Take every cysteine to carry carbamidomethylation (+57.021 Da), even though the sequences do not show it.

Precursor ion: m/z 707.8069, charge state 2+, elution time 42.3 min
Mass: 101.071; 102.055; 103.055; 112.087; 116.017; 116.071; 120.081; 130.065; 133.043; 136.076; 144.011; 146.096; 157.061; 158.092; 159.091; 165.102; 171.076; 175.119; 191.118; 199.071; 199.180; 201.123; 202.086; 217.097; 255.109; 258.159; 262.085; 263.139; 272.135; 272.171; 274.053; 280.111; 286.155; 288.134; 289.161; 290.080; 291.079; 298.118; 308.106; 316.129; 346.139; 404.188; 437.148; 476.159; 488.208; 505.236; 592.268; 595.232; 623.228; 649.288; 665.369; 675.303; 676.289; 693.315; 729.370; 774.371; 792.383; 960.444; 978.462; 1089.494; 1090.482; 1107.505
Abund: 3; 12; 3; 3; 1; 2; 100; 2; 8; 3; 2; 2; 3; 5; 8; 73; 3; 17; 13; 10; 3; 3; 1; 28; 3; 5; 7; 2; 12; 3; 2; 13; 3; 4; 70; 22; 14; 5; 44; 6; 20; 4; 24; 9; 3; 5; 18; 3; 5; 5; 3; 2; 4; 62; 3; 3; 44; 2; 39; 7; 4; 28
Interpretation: FCEWVTSTDNR
Estimated probability: 0.99
Molecular formula: C60H87N17O21S
Calculated mass: 1413.5983 Da
Precursor mass error: +0.7 ppm
Share of listed intensity explained: 75%
Backbone bonds with an ion: 9 of 10
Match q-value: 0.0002
Residues the ladder does not order: F1-C2
Ions assigned: 120.081 immonium F; 289.161 y(2); 693.315 y(6); 308.106 b(2); 792.383 y(7); 978.462 y(8); 1107.505 y(9); 437.148 b(3); 290.080 CE internal; 592.268 y(5); 175.119 y(1); 280.111 a(2); 272.135 y(2)-NH3; 102.055 immonium E; 476.159 CEW internal; 133.043 immonium C(cam); 159.091 immonium W; 262.085 CE-CO internal; 1089.494 y(9)-H2O; 316.129 EW internal; 258.159 WV-CO internal; 623.228 b(4); 505.236 y(4); 298.118 EW-H2O internal; 158.092 y(1)-NH3; 288.134 EW-CO internal; 676.289 y(6)-NH3; 1090.482 y(9)-NH3; 404.188 y(3); 286.155 WV internal; 112.087 immonium R-NH3; 201.123 VT internal; 595.232 a(4); 774.371 y(7)-H2O; 488.208 y(4)-NH3; 960.444 y(8)-H2O; 675.303 y(6)-H2O

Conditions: Origin (species): Synechococcus elongatus PCC 7942 = FACHB-805. For digestion, trypsin was used. MS instrument: Q Exactive.